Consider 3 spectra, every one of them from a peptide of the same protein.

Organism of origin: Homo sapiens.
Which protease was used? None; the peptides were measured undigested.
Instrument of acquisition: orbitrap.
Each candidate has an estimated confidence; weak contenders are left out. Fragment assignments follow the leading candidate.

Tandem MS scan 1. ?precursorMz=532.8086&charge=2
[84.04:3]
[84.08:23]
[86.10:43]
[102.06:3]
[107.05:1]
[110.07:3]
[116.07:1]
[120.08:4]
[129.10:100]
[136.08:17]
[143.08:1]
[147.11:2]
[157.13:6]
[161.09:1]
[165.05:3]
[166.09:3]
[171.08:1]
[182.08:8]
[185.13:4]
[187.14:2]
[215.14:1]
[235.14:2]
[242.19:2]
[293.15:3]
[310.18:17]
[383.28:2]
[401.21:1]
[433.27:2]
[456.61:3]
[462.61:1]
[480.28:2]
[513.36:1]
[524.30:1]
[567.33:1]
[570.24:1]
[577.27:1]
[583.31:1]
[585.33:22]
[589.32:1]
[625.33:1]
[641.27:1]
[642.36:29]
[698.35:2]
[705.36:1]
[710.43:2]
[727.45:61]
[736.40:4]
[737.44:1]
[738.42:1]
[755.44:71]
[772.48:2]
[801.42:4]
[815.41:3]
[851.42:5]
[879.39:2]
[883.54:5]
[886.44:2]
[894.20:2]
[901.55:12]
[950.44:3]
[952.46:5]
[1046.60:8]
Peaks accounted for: 182.08 y1 +Y | 310.18 y2 +K | 480.28 y4 +GL | 383.28 b3 +RII | 585.33 b5 +SD | 642.36 b6 +G | 755.44 b7 +L | 883.54 b8 +K | 293.15 y2-NH3 | 567.33 b5-H2O | 625.33 b6-NH3 | 738.42 b7-NH3 | 433.27 b8-H2O^2 | 727.45 a7 | 524.30 prec-NH3^2 | 242.19 internal LK | 84.08 immonium K-NH3 | 86.10 immonium L/I | 136.08 immonium Y
Match: RIISDGLKY
P(correct): 95%

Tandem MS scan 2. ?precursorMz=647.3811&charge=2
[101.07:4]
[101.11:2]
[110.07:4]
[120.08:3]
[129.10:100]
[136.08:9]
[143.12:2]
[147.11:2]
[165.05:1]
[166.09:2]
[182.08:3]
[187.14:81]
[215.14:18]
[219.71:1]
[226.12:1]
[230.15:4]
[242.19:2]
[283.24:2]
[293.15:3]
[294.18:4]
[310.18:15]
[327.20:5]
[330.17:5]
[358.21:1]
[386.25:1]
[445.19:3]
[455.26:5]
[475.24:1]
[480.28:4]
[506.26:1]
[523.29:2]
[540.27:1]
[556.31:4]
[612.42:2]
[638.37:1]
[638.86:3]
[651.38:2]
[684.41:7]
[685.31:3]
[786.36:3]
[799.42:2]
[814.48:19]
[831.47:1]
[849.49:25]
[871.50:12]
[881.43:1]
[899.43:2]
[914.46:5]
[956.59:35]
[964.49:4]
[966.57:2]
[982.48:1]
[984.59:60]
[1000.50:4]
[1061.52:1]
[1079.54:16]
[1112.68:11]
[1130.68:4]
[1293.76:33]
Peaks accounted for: 182.08 y1 +Y | 310.18 y2 +K | 480.28 y4 +GL | 230.15 b2 +KT | 386.25 b3 +R | 612.42 b5 +II | 814.48 b7 +SD | 871.50 b8 +G | 984.59 b9 +L | 1112.68 b10 +K | 293.15 y2-NH3 | 966.57 b9-H2O | 101.11 a1 | 956.59 a9 | 638.37 prec-H2O^2 | 638.86 prec-NH3^2 | 136.08 immonium Y
Match: KTRIISDGLKY
P(correct): 99%
Probably co-isolated: TIDDPTKQTKF/2 at m/z 647.34, with 166.09 y1 | 215.14 b2 | 294.18 y2 | 330.17 b3 | 445.19 b4 | 523.29 y4 | 651.38 y5 | 849.49 y7 | 1079.54 y9

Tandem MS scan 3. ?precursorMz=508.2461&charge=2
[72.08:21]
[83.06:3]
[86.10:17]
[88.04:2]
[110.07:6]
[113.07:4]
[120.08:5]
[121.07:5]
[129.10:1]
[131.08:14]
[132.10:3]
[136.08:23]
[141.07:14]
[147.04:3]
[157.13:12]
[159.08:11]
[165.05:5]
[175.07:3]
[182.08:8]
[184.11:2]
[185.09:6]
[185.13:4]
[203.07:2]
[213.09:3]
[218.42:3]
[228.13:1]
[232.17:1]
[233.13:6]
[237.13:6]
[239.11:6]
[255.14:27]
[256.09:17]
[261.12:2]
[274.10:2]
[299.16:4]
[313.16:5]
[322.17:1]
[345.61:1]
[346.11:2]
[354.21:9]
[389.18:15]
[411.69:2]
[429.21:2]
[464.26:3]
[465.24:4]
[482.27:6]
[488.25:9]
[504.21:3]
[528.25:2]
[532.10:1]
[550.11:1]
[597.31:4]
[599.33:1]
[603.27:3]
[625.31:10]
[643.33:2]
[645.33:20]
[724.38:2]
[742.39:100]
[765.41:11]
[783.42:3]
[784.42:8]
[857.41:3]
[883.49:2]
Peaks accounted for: 255.14 y2 +HV | 354.21 y3 +V | 482.27 y4 +Q | 645.33 y5 +Y | 742.39 y6 +P | 857.41 y7 +D | 429.21 y7^2 | 159.08 b2 +AS | 274.10 b3 +D | 237.13 y2-H2O | 464.26 y4-H2O | 465.24 y4-NH3 | 233.13 y4-NH3^2 | 141.07 b2-H2O | 256.09 b3-H2O | 131.08 a2 | 175.07 internal SD-CO | 185.09 internal DP-CO | 203.07 internal SD | 213.09 internal DP | 228.13 internal QV | 261.12 internal PY | 389.18 internal PYQ | 488.25 internal PYQV | 504.21 internal DPYQ | 528.25 internal YQVH | 625.31 internal PYQVH | 72.08 immonium V | 88.04 immonium D | 110.07 immonium H | 136.08 immonium Y
Match: ASDPYQVHV
P(correct): 99%

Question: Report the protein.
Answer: DNA-directed RNA polymerase II subunit RPB2 (POLR2B, P30876).

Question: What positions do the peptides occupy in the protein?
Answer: KTRIISDGLKY (436-446), RIISDGLKY (438-446), ASDPYQVHV (1110-1118).

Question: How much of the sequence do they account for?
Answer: 2% of the sequence (20 out of 1174 residues).